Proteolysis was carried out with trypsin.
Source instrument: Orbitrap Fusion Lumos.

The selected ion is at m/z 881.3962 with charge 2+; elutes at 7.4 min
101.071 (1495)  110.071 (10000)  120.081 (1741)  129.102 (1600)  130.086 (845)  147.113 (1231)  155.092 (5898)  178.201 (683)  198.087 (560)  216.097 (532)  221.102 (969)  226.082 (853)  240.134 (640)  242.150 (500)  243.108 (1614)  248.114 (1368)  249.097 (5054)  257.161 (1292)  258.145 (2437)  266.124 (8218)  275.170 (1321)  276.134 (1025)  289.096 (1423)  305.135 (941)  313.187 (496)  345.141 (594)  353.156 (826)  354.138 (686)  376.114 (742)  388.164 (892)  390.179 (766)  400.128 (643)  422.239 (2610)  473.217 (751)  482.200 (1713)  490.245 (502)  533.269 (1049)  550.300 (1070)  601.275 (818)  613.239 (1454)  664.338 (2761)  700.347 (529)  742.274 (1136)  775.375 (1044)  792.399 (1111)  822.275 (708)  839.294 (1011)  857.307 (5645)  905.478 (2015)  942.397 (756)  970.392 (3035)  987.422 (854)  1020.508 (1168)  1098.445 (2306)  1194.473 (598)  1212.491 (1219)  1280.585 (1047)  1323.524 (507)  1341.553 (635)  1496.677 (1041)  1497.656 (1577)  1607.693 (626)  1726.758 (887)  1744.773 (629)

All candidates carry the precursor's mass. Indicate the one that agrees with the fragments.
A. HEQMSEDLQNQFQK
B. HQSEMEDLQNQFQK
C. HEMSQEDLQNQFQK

B, that is, HQSEMEDLQNQFQK.

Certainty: firm, 99%
Annotation:
y1: 147.113
y2: 275.170
y3: 422.239
y4: 550.300
y5: 664.338
y6: 792.399
y7: 905.478
y8: 1020.508
y10: 1280.585
y12: 1496.677
b2: 266.124
b3: 353.156
b4: 482.200
b5: 613.239
b6: 742.274
b7: 857.307
b8: 970.392
b9: 1098.445
b10: 1212.491
y1-H2O: 129.102
y1-NH3: 130.086
y2-H2O: 257.161
y2-NH3: 258.145
y4-NH3: 533.269
y6-NH3: 775.375
y13-NH3: 1607.693
b2-H2O: 248.114
b2-NH3: 249.097
b7-H2O: 839.294
b10-H2O: 1194.473
b11-NH3: 1323.524
a8: 942.397
int(QS-H2O): 198.087
int(QS): 216.097
int(LQ): 242.150
int(QN): 243.108
int(QF): 276.134
int(QSE): 345.141
int(MED): 376.114
int(NQF): 390.179
imm(Q): 101.071
imm(H): 110.071
imm(F): 120.081